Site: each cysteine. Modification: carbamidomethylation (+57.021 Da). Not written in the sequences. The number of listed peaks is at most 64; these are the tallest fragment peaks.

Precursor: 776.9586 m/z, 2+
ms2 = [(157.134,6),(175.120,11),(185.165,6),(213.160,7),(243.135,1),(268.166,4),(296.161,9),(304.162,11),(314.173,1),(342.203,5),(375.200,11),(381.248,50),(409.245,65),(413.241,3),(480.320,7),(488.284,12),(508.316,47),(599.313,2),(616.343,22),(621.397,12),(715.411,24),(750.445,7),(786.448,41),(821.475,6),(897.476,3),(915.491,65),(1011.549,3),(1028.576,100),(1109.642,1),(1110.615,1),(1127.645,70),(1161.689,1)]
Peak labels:
mz,ion
175.120,y1+
304.162,y2+
375.200,y3+
488.284,y4+
616.343,y5+
715.411,y6+
786.448,y7+
915.491,y8+
1028.576,y9+
1127.645,y10+
599.313,y5-NH3+
897.476,y8-H2O+
1011.549,y9-NH3+
1109.642,y10-H2O+
1110.615,y10-NH3+
296.161,b3-NH3+
409.245,b4-NH3+
508.316,b5-NH3+
621.397,b6-NH3+
750.445,b7-NH3+
821.475,b8-NH3+
1161.689,b11-NH3+
185.165,internal-IV-CO
213.160,internal-IV
243.135,internal-LE
314.173,internal-LEA
342.203,internal-VLE
413.241,internal-VLEA
Possible identities:
* QLAIVLEAVQLAER | very high
Modified residues: none | Chemical formula: C69H121N19O21 | Theoretical neutral mass: 1551.8984 Da | Precursor mass error: +2.7 ppm | Matched intensity: 89% | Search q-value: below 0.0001 | Taxon: Brucella abortus | Measured neutral mass: 1551.903 Da | Order not shown by the fragments: Q1-I4

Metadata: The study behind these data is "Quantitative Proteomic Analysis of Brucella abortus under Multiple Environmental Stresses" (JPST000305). The material is from Brucella abortus. Sample conditions: strain: 104-M; material: cells. Protein cleavage by trypsin. The experiment used Q Exactive as its mass spectrometer.